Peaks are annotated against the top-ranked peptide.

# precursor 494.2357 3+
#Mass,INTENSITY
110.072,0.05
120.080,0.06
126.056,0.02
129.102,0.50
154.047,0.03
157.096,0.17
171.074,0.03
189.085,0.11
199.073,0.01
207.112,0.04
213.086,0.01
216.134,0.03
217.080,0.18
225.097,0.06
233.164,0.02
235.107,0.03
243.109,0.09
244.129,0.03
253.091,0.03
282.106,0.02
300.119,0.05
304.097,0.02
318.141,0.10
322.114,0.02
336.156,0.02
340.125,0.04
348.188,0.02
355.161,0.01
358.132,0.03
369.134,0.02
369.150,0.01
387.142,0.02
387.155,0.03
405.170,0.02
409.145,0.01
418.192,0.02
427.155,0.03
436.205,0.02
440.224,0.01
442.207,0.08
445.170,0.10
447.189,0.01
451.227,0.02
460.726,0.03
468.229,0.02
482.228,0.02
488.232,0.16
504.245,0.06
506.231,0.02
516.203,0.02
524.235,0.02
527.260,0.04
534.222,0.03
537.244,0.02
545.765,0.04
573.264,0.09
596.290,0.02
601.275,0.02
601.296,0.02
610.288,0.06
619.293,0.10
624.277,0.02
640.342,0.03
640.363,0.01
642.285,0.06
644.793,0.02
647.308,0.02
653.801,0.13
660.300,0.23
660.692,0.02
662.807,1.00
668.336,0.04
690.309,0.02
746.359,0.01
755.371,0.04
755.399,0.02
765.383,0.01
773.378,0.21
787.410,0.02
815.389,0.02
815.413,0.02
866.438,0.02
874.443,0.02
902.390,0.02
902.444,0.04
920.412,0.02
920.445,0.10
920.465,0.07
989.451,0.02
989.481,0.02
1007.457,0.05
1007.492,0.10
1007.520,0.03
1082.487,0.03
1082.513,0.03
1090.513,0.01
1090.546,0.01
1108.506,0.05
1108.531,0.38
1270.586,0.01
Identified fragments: y2 (243.109), y3 (358.132), y4 (445.170), y5 (573.264), y6 (660.300), y7 (773.378), y8 (920.445), y8^2 (460.726), y9 (1007.492), y9^2 (504.245), y10 (1108.531), y11^2 (619.293), y12^2 (662.807), y12^3 (442.207), b2 (157.096), b3 (244.129), y2-H2O (225.097), y3-H2O (340.125), y4-H2O (427.155), y6-H2O (642.285), y7-H2O (755.371), y8-H2O (902.444), y9-H2O (989.481), y10-H2O (1090.513), y10-H2O^2 (545.765), y11-H2O^2 (610.288), y12-H2O^2 (653.801), b4-H2O (355.161), b7-H2O (690.309), a2 (129.102), a3 (216.134), parent-H2O^3 (488.232), TS-H2O internal (171.074), TS internal (189.085), SE-H2O internal (199.073), SF-CO internal (207.112), SE internal (217.080), SF internal (235.107), DH internal (253.091), TSF-H2O internal (318.141), TSF internal (336.156), SFL internal (348.188), SKSD internal (418.192), immonium H (110.072), immonium F (120.080)
Peptide matches:
#1 GVSETSFLSKSDHS	0.99
Elemental formula: C62H97N17O25
Matched intensity: 79%
Bond coverage: 11 of 13
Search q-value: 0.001
Precursor neutral mass: 1479.685 Da
Stretches of unproven order: G1-V2, H13-S14

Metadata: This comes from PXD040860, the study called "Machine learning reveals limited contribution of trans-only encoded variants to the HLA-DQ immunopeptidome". The sample was prepared from Homo sapiens. Sample conditions: run type: fraction series; strain: IHW09060; material: HLA-homozygous B lymphoblastoid cells; medium: RPMI with 15% fetal bovine serum and sodium pyruvate; extract: HLA-DQ-bound peptides (SPVL3 antibody affinity eluate); fraction: RP-HPLC fraction 18. Keep in mind that nobody digested this sample with a protease before measuring it. Instrument for these spectra: TripleTOF 5600.